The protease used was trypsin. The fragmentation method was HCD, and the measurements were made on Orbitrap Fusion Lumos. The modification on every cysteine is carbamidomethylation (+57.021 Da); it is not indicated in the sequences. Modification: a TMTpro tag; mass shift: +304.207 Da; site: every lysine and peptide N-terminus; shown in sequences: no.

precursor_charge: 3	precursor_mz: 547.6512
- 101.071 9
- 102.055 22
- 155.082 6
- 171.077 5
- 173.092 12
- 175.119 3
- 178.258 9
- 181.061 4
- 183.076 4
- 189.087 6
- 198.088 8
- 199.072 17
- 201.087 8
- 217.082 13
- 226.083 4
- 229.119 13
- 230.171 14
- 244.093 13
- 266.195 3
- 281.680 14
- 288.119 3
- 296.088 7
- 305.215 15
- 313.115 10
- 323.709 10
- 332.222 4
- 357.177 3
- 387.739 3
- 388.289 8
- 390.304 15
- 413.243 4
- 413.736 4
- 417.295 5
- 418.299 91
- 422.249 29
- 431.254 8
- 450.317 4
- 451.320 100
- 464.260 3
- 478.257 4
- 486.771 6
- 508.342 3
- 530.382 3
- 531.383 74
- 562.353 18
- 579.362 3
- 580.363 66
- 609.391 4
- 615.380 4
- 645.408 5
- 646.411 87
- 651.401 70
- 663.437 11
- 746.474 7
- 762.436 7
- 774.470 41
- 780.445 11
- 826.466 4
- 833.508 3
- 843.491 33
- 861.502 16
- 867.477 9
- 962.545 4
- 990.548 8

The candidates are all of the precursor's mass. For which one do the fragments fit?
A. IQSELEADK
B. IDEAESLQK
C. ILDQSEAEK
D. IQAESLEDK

Best fit: C

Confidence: 99%
Matched peaks: imm(Q) (101.071); imm(E) (102.055); EA-CO internal (173.092); EA-H2O internal (183.076); SE-CO internal (189.087); SE-H2O internal (199.072); EA internal (201.087); SE internal (217.082); LD internal (229.119); DQ internal (244.093); y2-H2O^2+ (281.680); SEA internal (288.119); intact tag (305.215); LDQ internal (357.177); a1 (390.304); b1 (418.299); y1 (451.320); b2 (531.383); y2-H2O (562.353); y2 (580.363); b3 (646.411); y3 (651.401); a4 (746.474); y4-H2O (762.436); b4 (774.470); y4 (780.445); a5 (833.508); b5-H2O (843.491); b5 (861.502); y5 (867.477); a6 (962.545); b6 (990.548)